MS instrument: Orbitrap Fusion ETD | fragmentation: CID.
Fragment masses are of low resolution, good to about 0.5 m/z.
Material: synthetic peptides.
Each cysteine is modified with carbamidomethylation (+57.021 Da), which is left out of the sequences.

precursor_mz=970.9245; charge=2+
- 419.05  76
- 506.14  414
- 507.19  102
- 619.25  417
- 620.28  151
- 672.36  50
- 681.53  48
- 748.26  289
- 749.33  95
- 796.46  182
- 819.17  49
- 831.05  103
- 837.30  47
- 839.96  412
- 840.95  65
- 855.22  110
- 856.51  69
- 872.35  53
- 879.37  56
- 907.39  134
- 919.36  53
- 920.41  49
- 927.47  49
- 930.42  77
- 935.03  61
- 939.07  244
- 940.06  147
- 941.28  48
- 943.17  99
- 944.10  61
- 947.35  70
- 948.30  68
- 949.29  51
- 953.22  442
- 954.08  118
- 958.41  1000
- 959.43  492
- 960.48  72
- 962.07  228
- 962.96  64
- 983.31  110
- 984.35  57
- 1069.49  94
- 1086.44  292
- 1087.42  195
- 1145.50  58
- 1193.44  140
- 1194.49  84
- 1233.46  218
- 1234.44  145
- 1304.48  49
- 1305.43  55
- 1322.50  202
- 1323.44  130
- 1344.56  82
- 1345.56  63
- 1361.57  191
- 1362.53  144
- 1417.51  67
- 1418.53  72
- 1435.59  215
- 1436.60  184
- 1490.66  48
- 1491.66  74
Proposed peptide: MMSTEQM[Oxidation]QPLELSEDR (secure)
Mods: oxidation on M7 | Formula: C77H129N21O31S3 | Calculated monoisotopic mass: 1939.8325 Da | Intensity explained: 74% | Bond coverage: 11 of 15 | Precursor neutral mass: 1939.834 Da
Fragment ions:
- 419.05  76 y3
- 506.14  414 y4
- 507.19  102 y4+i
- 619.25  417 y5
- 620.28  151 y5+i
- 672.36  50 ?
- 681.53  48 ?
- 748.26  289 y6
- 749.33  95 y6+i
- 796.46  182 y13^2
- 819.17  49 ?
- 831.05  103 y14-H2O^2
- 837.30  47 b7-H2O
- 839.96  412 y14^2
- 840.95  65 ?
- 855.22  110 b7
- 856.51  69 ?
- 872.35  53 ?
- 879.37  56 ?
- 907.39  134 ?
- 919.36  53 ?
- 920.41  49 ?
- 927.47  49 ?
- 930.42  77 ?
- 935.03  61 ?
- 939.07  244 ?
- 940.06  147 ?
- 941.28  48 ?
- 943.17  99 ?
- 944.10  61 ?
- 947.35  70 ?
- 948.30  68 ?
- 949.29  51 ?
- 953.22  442 ?
- 954.08  118 ?
- 958.41  1000 y8
- 959.43  492 y8+i
- 960.48  72 ?
- 962.07  228 parent-H2O^2
- 962.96  64 ?
- 983.31  110 b8
- 984.35  57 b8+i
- 1069.49  94 y9-NH3
- 1086.44  292 y9
- 1087.42  195 y9+i
- 1145.50  58 ?
- 1193.44  140 b10
- 1194.49  84 b10+i
- 1233.46  218 y10
- 1234.44  145 y10+i
- 1304.48  49 b11-H2O
- 1305.43  55 b11-NH3
- 1322.50  202 b11
- 1323.44  130 b11+i
- 1344.56  82 y11-NH3
- 1345.56  63 y11-NH3+i
- 1361.57  191 y11
- 1362.53  144 y11+i
- 1417.51  67 b12-H2O
- 1418.53  72 b12-NH3
- 1435.59  215 b12
- 1436.60  184 b12+i
- 1490.66  48 y12
- 1491.66  74 ?